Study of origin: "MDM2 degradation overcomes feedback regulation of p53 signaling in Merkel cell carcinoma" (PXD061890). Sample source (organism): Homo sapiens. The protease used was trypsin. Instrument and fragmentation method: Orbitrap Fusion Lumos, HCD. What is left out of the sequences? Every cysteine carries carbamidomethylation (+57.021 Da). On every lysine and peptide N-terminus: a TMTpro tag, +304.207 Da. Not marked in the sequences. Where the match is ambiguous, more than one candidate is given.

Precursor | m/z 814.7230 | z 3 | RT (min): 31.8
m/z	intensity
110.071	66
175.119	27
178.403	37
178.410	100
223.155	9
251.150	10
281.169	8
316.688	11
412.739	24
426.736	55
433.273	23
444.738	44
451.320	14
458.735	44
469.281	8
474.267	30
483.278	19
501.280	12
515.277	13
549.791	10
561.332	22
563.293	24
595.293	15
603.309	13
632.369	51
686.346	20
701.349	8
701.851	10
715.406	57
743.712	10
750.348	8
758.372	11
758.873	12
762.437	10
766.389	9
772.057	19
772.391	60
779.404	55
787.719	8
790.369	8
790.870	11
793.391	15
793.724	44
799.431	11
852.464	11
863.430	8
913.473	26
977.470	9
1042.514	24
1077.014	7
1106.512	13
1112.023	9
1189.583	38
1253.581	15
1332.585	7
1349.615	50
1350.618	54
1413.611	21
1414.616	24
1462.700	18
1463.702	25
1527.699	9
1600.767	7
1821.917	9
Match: QQAM[Oxidation]HLCFENLM[Oxidation]EGIER
Confidence: 0.99
Other candidates: none found
Elemental formula: C96[13C]7H165N27[15N]2O33S3
Monoisotopic mass: 2441.1462 Da
Intensity explained: 57%
Bond coverage: 14 of 16
From protein: Exportin-7 (XPO7, Q9UIA9)
Location: 1032-1048
Taxon: Homo sapiens
Measured neutral mass: 2441.147 Da
Stretches of unproven order: G14-E16
Peak labels: 110.071 (immonium H) | 715.406 (b4-CH4SO) | 779.404 (b4) | 1350.618 (y11-CH4SO isotope) | 632.369 (b3) | 1349.615 (y11-CH4SO) | 458.735 (b5^2) | 1189.583 (b7) | 474.267 (y4) | 175.119 (y1) | 913.473 (y8-CH4SO) | 1463.702 (y12-CH4SO isotope) | 1414.616 (y11 isotope) | 1042.514 (y9-CH4SO) | 433.273 (b1) | 561.332 (b2) | 1413.611 (y11) | 686.346 (y6-CH4SO) | 1462.700 (y12-CH4SO) | 595.293 (b7^2) | 793.391 (prec-CH4SO^3) | 1253.581 (y10) | 603.309 (y5) | 1106.512 (y9) | 515.277 (b6^2) | 852.464 (b5-CH4SO) | 799.431 (y7-CH4SO) | 790.870 (b10^2 isotope) | 977.470 (y8) | 750.348 (y6) | 790.369 (b10^2) | 863.430 (y7)